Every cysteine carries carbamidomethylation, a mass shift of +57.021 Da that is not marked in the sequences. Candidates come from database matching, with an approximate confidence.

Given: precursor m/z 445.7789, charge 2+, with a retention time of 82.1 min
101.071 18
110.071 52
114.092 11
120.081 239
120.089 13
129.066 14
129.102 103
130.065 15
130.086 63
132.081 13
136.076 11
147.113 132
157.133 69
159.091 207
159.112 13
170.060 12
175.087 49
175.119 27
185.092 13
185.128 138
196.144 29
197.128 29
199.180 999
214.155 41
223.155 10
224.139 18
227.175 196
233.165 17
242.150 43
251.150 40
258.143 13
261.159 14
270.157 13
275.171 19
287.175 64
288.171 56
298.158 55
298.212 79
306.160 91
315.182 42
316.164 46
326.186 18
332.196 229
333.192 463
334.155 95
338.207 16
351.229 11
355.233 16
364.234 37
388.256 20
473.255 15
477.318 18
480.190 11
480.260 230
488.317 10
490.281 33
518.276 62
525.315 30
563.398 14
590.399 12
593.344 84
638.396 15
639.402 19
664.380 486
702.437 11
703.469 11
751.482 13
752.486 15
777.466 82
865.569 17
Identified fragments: 147.113 = y1 | 333.192 = y2 | 480.260 = y3 | 593.344 = y4 | 664.380 = y5 | 777.466 = y6 | 227.175 = b2 | 298.212 = b3 | 129.102 = y1-H2O | 130.086 = y1-NH3 | 315.182 = y2-H2O | 316.164 = y2-NH3 | 199.180 = a2 | 157.133 = int(IA-CO) | 185.128 = int(IA) | 233.165 = int(LF-CO) | 261.159 = int(LF) | 306.160 = int(FW-CO) | 332.196 = int(ALF) | 334.155 = int(FW) | 518.276 = int(ALFW) | 120.081 = imm. F | 159.091 = imm. W
Putative IDs: {"LIALFWK": "moderate", "LLAIFWK": "very weak"}
These differ only by I and L, which have the same mass.
Neutral mass: 889.543 Da

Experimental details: Sample species: Homo sapiens. The digestion used trypsin. These are HCD spectra acquired on Q Exactive Plus.